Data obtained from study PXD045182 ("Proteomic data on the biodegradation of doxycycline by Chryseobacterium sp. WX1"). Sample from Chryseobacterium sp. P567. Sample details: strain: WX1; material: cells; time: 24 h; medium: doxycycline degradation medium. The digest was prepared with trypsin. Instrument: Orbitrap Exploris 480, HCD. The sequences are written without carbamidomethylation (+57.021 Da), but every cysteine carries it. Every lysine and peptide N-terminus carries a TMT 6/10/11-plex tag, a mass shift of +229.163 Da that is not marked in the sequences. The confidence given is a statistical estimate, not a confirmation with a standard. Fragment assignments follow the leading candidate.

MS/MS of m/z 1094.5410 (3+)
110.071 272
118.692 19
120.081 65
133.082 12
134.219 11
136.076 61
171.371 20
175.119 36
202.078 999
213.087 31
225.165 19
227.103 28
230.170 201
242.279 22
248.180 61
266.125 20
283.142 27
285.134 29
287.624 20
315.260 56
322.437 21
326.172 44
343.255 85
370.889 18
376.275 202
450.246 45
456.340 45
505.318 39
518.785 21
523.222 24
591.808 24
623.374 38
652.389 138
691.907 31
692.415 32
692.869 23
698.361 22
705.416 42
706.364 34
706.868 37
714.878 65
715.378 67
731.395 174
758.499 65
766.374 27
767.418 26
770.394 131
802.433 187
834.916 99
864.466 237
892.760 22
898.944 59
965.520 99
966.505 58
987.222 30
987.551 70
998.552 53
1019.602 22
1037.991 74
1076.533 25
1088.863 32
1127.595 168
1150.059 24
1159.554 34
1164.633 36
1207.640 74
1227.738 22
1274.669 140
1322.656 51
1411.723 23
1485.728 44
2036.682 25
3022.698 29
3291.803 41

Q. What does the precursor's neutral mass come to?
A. It is 3280.601 Da, since (m/z − 1.00728) × 3 gives that value.

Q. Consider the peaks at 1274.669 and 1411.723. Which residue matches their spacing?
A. The spacing of 137.054 matches histidine (H), whose residue mass is 137.059.

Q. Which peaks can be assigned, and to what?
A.
y1 +K 376.275
y2 +E 505.318
y3 +F 652.389
y4 +D 767.418
y5 +P 864.466
y6 +T 965.520
y8 +LE 1207.640
y9 +D 1322.656
y10 +Y 1485.728
b1 +I 343.255
b2 +I 456.340
b4 +CD 731.395
b5 +A 802.433
b7 +PV 998.552
b8 +E 1127.595
b9 +F 1274.669
b10 +H 1411.723
b10^2 706.364
b11^2 +Q 770.394
b12^2 +E 834.916
b13^2 +Q 898.944
b15^2 +YD 1037.991
a1 315.260
precursor-17^3 1088.863
internal PD 213.087
internal HQ 266.125
internal FH 285.134
internal PVE 326.172
internal HQEQ 523.222
imm. H 110.071
imm. F 120.081
imm. Y 136.076
tag ion 230.170
b10^2 iso1 706.868

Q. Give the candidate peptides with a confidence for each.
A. IICDAPVEFHQEQYDLETPDFEK
Assignment confidence: confident
Also possible: none

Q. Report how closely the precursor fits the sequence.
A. Taking 1094.5407 as the calculated m/z, the error equals +0.2 ppm.

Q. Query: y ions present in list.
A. y1, y2, y3, y4, y5, y6, y8, y9 and y10.